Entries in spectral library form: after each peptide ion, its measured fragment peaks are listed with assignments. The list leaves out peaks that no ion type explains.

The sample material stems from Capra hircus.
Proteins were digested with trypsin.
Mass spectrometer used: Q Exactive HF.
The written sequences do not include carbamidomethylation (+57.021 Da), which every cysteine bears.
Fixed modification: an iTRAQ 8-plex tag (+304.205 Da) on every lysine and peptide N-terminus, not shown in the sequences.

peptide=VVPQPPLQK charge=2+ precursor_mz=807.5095
305.210 232 tag ion
376.286 111 a1
404.277 999 b1
443.782 91 y5(2+)
451.317 219 y1
503.345 402 b2
579.372 71 y2
700.462 68 a4
728.452 131 b4
789.511 141 y4
886.562 701 y5
997.582 70 y6-NH3
1111.676 111 y7
Estimated probability: 0.99

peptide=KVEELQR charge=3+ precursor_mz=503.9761
101.071 129 imm Q
102.055 138 imm E
112.087 177 imm R-NH3
158.093 252 y1-NH3
175.119 999 y1
286.151 145 y2-NH3
369.255 482 b1(2+)
416.263 225 y3
418.787 103 b2(2+)
483.312 294 b3(2+)
545.305 208 y4
547.832 119 b4(2+)
656.344 116 y5-H2O
674.346 154 y5
773.415 356 y6
Estimated probability: 0.95

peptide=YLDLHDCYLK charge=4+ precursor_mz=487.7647
110.071 799 imm H
133.043 169 imm C(cam)
136.076 999 imm Y
251.150 69 int(LH)
253.093 155 int(HD)
305.208 126 tag ion
366.177 99 int(DLH)
440.279 50 a1
451.315 627 y1
468.271 231 b1
481.204 45 int(DLHD)
522.274 26 b6-H2O(2+)
531.280 312 b6(2+)
564.395 70 y2
581.355 44 b2
696.383 501 b3
809.467 268 b4
Estimated probability: 0.99

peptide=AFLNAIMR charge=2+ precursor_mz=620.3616
104.053 132 imm M
112.087 199 imm R-NH3
158.093 153 y1-NH3
175.119 999 y1
289.134 310 y2-NH3
299.172 421 int(LNA)
305.211 271 tag ion
306.161 171 y2
348.252 127 a1
375.202 136 int(FLN)
376.246 811 b1
419.240 141 y3
446.242 227 int(FLNA)
490.281 240 y4
495.314 168 a2
523.315 477 b2
587.302 166 y5-NH3
604.325 292 y5
608.408 122 a3
636.398 282 b3
717.408 384 y6
750.440 425 b4
821.470 464 b5
864.475 648 y7
Estimated probability: 0.99

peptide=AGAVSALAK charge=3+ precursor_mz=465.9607
101.071 26 int(GA-CO)
129.065 31 int(GA)
157.133 117 int(AL-CO)
169.098 122 int(VS-H2O)
185.129 42 int(AL)
187.108 28 int(VS)
226.162 25 y1(2+)
305.210 102 tag ion
348.254 28 a1
376.245 271 b1
433.267 505 b2
451.314 498 y1
476.307 175 a3
504.304 999 b3
522.352 521 y2
575.377 62 a4
603.374 244 b4
635.435 100 y3
672.394 498 b5-H2O
690.407 224 b5
706.468 34 y4
733.445 30 a6
743.433 132 b6-H2O
761.443 156 b6
793.502 31 y5
Estimated probability: 0.99

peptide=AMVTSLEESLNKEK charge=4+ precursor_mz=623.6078
102.055 176 imm E
104.053 153 imm M
173.129 192 int(VT-CO)
183.113 53 int(VT-H2O)
201.124 98 int(VT)
243.134 54 int(LE)
259.093 69 int(EE)
305.209 198 tag ion
376.246 719 b1
451.315 265 y1
479.291 142 a2
506.831 57 y3(2+)
507.286 999 b2
562.349 74 y2-H2O
563.851 168 y4(2+)
578.362 76 a3
580.356 162 y2
606.354 375 b3
620.396 87 y5(2+)
663.910 117 y6(2+)
689.392 161 b4-H2O
707.400 100 b4
776.423 329 b5-H2O
792.953 101 y8(2+)
794.436 210 b5
889.512 54 b6-H2O
907.512 72 b6
1036.568 80 b7
Estimated probability: 0.99